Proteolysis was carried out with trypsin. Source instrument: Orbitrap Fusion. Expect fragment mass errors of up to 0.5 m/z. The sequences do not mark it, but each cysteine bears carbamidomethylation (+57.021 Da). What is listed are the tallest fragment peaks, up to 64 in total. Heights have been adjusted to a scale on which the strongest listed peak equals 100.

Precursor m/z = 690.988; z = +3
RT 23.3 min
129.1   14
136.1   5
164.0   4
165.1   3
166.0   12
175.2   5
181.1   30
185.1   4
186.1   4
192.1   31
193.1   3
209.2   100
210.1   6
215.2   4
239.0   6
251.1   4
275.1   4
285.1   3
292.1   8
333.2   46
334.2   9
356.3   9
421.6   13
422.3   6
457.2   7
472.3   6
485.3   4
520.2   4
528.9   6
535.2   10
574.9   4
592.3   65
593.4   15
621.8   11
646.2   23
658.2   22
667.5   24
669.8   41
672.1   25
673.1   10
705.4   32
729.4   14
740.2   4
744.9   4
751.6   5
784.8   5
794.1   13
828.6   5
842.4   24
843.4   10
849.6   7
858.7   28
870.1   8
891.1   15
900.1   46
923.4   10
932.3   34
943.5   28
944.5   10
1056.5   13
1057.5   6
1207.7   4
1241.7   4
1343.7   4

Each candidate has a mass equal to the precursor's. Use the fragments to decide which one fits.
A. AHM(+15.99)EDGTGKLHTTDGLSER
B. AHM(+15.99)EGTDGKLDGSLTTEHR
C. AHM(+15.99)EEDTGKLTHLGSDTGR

Candidate C. The b and y ion matches total 11 for A, 15 for B and 23 for C.

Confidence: 0.99
Peak assignments: 209.2 (b2), 592.3 (y6), 333.2 (y3), 932.3 (y17++), 705.4 (y7), 181.1 (a2), 943.5 (y9), 858.7 (y16++), 672.1 (y13++), 842.4 (y8), 667.5 (y18+++), 593.4 (y6 isotope), 729.4 (b6 or y14++), 1056.5 (y10), 794.1 (y15++), 421.6 (y8++), 621.8 (y17+++ or y12++), 944.5 (y9 isotope), 843.4 (y8 isotope), 923.4 (y17-NH3++ or y17-H2O++), 535.2 (y5), 356.3 (b3), 870.1 (b16++), 849.6 (y16-H2O++), 1057.5 (y10 isotope), 472.3 (y9++), 528.9 (y10++), 175.2 (y1), 485.3 (b4), 215.2 (y2-NH3), 1241.7 (y12)